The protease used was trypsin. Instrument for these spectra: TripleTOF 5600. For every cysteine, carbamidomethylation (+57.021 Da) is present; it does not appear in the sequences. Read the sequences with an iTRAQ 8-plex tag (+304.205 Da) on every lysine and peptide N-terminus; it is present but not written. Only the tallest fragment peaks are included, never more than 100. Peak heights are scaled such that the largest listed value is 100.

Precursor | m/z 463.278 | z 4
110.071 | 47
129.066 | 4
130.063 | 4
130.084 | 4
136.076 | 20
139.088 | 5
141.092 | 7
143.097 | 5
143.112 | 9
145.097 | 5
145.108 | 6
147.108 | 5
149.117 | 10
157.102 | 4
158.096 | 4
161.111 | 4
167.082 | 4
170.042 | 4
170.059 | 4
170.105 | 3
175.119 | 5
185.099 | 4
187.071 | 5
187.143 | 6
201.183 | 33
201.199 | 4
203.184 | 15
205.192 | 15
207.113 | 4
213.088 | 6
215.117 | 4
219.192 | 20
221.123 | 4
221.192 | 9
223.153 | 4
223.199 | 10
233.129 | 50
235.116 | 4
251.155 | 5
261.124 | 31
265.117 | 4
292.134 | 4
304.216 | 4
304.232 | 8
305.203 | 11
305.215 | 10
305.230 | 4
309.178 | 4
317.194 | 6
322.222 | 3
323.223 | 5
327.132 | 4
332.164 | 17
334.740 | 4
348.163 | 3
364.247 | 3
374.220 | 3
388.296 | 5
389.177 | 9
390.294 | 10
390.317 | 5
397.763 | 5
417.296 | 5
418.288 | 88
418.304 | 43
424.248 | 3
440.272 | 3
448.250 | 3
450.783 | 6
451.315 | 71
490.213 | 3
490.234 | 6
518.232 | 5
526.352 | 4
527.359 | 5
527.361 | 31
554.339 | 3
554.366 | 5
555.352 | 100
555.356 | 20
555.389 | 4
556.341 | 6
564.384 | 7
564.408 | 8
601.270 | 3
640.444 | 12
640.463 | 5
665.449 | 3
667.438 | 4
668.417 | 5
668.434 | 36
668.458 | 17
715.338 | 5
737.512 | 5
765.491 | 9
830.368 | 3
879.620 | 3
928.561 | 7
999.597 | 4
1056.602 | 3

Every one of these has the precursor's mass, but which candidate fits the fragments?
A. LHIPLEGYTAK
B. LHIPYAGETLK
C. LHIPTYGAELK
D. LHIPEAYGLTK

LHIPYAGETLK, option B.

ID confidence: near certain, 99%
Matched peaks:
imm. H 110.071
imm. Y 136.076
a_1 390.294
b_1 418.304
y_1 451.315
a_2 527.361
b_2 555.356
y_2 564.408
a_3 640.444
y_3 665.449
b_3 668.434
b_4 765.491
b_5 928.561
b_6 999.597
b_7 1056.602